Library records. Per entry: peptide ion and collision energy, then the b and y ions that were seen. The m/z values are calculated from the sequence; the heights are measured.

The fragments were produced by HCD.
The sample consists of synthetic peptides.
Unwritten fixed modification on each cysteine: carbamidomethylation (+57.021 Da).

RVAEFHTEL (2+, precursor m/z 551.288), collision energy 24
132.10 1 y(1)
261.14 3 y(2)
362.19 15 y(3)
370.70 25 b(6)++
421.22 55 b(7)++
456.26 13 b(4)
485.74 100 b(8)++
499.25 6 y(4)
603.32 13 b(5)
646.32 7 y(5)
740.38 39 b(6)
841.43 8 b(7)

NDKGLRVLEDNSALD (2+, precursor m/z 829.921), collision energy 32
230.08 14 b(2)
247.13 47 y(2)
513.29 12 b(9)++
570.80 39 b(10)++
627.83 40 b(11)++
671.34 100 b(12)++
706.86 80 b(13)++
783.45 16 b(7)
896.53 31 b(8)
1025.57 23 b(9)
1140.60 39 b(10)
1254.64 25 b(11)
1301.67 29 y(12)
1412.71 44 b(13)

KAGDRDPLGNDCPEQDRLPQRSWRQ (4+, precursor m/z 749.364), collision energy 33
147.08 48 y(1)
245.13 5 y(3)++
322.16 10 b(6)++
366.70 4 y(5)++
372.19 9 b(4)
409.57 40 y(9)+++
427.23 5 b(8)++
479.25 9 y(7)++
490.60 13 y(11)+++
512.76 7 b(10)++
528.29 7 b(5)
565.96 12 y(13)+++
570.28 22 b(11)++
576.29 13 y(4)
613.85 10 y(9)++
619.30 100 y(14)+++
643.32 66 b(6)
650.29 6 b(12)++
784.71 24 y(19)+++
848.44 10 y(13)++
910.47 10 b(9)
928.45 10 y(14)++
1139.54 34 b(11)

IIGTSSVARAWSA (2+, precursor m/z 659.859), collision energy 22
177.09 25 y(2)
227.18 61 b(2)
284.20 11 b(3)
363.17 9 y(3)
385.24 15 b(4)
434.20 4 y(4)
467.74 1 y(9)++
472.28 5 b(5)
478.78 4 b(10)++
518.26 1 y(10)++
546.78 9 y(11)++
559.31 4 b(6)
571.82 32 b(11)++
590.30 11 y(5)
603.32 16 y(12)++
615.34 34 b(12)++
658.38 6 b(7)
661.34 28 y(6)
729.41 3 b(8)
760.41 11 y(7)
847.44 22 y(8)
885.52 9 b(9)
934.47 31 y(9)
956.55 19 b(10)
1035.52 9 y(10)
1092.54 100 y(11)
1142.63 16 b(11)
1205.63 4 y(12)

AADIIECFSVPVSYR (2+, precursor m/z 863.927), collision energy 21
143.08 1 b(2)
175.12 3 y(1)
258.11 8 b(3)
338.18 4 y(2)
371.19 22 b(4)
425.21 10 y(3)
484.28 15 b(5)
524.28 1 y(4)
557.77 1 y(9)++
613.32 11 b(6)
621.34 100 y(5)
678.83 2 y(11)++
720.40 13 y(6)
735.38 2 y(12)++
773.35 7 b(7)
792.89 1 y(13)++
807.44 20 y(7)
920.42 10 b(8)
954.50 15 y(8)
1007.45 6 b(9)
1106.52 10 b(10)
1114.54 20 y(9)
1203.57 1 b(11)
1243.58 33 y(10)
1302.64 1 b(12)
1356.66 15 y(11)
1389.67 1 b(13)
1469.75 1 y(12)

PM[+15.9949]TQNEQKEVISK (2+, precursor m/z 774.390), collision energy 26
147.11 21 y(1)
234.14 100 y(2)
245.10 76 b(2)
347.23 63 y(3)
446.30 23 y(4)
474.20 28 b(4)
601.28 27 b(10)++
657.82 34 b(11)++
725.86 55 y(12)++
1074.58 23 y(9)
1102.48 20 b(9)
1201.55 32 b(10)
1303.69 78 y(11)
1314.64 57 b(11)

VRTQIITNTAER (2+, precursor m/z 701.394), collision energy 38
175.12 100 y(1)
256.18 22 b(2)
304.16 5 y(2)
356.23 1 b(6)++
357.22 13 b(3)
375.20 8 y(3)
406.75 5 b(7)++
463.77 1 b(8)++
476.25 9 y(4)
485.28 12 b(4)
514.30 9 b(9)++
590.29 14 y(5)
598.37 30 b(5)
614.34 1 b(11)++
651.86 10 y(11)++
691.34 46 y(6)
711.45 36 b(6)
804.42 70 y(7)
812.50 13 b(7)
917.51 42 y(8)
926.54 21 b(8)
1027.59 13 b(9)
1045.56 24 y(9)
1098.63 10 b(10)
1146.61 55 y(10)
1227.67 19 b(11)

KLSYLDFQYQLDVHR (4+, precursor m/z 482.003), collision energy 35
156.59 4 y(2)++
175.12 58 y(1)
206.13 14 y(3)++
242.19 12 b(2)
263.64 5 y(4)++
312.18 43 y(2)
320.18 8 y(5)++
329.22 9 b(3)
360.70 2 b(6)++
384.21 9 y(6)++
411.25 58 y(3)
465.74 26 y(7)++
492.28 68 b(4)
526.27 78 y(4)
529.77 5 y(8)++
603.31 8 y(9)++
605.37 20 b(5)
639.36 100 y(5)
660.82 3 y(10)++
720.39 71 b(6)
767.42 43 y(6)
867.46 9 b(7)
930.48 30 y(7)
1058.54 2 y(8)

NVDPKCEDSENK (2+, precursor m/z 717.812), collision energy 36
147.11 44 y(1)
214.12 62 b(2)
261.16 52 y(2)
329.15 17 b(3)
477.23 36 y(4)
505.22 17 y(8)++
553.74 100 y(9)++
592.26 22 y(5)
721.30 17 y(6)
881.33 88 y(7)
1009.43 26 y(8)
1106.48 73 y(9)
1221.51 22 y(10)

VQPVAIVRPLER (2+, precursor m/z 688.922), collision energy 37
175.12 39 y(1)
228.13 34 b(2)
304.16 1 y(2)
325.19 4 b(3)
424.26 1 b(4)
441.78 2 y(7)++
477.30 4 y(8)++
495.29 2 b(5)
514.30 19 y(4)
526.83 2 y(9)++
575.36 100 y(10)++
608.38 1 b(6)
639.39 12 y(11)++
670.40 2 y(5)
769.47 3 y(6)
863.55 3 b(8)
882.55 4 y(7)
953.59 7 y(8)
1052.66 3 y(9)
1149.71 27 y(10)
1202.73 10 b(11)